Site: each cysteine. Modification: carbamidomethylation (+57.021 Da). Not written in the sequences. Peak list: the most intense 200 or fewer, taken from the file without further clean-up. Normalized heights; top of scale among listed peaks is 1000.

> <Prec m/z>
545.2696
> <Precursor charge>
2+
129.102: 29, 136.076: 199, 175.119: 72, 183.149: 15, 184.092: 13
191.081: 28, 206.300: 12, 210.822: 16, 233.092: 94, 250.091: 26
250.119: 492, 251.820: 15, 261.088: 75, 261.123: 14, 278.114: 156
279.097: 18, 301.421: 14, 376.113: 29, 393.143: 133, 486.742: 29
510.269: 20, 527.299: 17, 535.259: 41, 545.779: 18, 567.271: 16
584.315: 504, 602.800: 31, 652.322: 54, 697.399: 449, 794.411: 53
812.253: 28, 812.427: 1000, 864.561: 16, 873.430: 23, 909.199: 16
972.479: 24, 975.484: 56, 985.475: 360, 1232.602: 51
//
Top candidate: NYDLGN[Ammonia-loss]GVVR 70%
Identified fragments: 136.08 is imm(Y), 175.12 is y1, 250.12 is a2, 261.09 is b2-NH3, 278.11 is b2, 279.10 is int(YD), 376.11 is b3-NH3, 393.14 is b3, 510.27 is y5-NH3, 527.30 is y5, 584.32 is y6, 697.40 is y7, 794.41 is y8-H2O, 812.43 is y8, 975.48 is y9

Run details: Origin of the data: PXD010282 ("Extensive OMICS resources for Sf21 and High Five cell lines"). The study's record names Spodoptera frugiperda and Trichoplusia ni. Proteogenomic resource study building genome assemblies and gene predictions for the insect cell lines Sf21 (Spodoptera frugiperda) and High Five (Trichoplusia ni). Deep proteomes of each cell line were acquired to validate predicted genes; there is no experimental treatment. The sample was digested using trypsin. Where isotope peaks gave a fragment's charge, it was converted to its singly charged m/z.